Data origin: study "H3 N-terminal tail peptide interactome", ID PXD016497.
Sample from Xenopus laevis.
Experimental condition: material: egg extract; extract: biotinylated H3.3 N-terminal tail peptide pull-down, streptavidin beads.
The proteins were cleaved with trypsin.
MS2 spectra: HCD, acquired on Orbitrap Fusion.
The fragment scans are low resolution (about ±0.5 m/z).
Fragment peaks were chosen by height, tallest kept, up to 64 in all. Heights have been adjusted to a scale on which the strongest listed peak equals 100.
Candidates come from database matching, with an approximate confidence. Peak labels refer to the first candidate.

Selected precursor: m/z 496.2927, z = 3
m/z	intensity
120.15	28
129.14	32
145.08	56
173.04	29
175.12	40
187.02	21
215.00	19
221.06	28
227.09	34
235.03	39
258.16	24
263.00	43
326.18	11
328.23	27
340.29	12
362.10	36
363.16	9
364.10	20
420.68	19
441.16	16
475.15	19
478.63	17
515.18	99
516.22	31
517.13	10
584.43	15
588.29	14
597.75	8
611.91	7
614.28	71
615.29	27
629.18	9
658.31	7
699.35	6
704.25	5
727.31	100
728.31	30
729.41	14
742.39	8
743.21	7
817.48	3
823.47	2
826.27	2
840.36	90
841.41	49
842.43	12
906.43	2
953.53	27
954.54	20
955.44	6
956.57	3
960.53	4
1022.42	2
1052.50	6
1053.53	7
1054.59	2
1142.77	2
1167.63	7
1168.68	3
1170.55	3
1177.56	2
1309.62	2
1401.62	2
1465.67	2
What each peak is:
mz,ion
120.15,imm(F)
145.08,a2
173.04,b2
175.12,y1
258.16,y4++
364.10,y6++
420.68,y7++
515.18,y4
516.22,y4 iso1
584.43,y10++
614.28,y5
615.29,y5 iso1
629.18,b6-H2O
658.31,y11++
699.35,y12-H2O++
727.31,y6
728.31,y6 iso1
742.39,b7-H2O
823.47,y7-NH3
840.36,y7
841.41,y7 iso1
953.53,y8
1052.50,y9
1167.63,y10
1168.68,y10 iso1
Rank 1: ATFDVILIVPKDR
Posterior probability: 99%
Chemical formula: C69H115N17O19 | Calculated monoisotopic mass: 1485.8555 Da | Precursor error: +0.5 ppm | Share of listed intensity explained: 62% | Cleavages seen: 9 of 12 | Precursor neutral mass: 1485.856 Da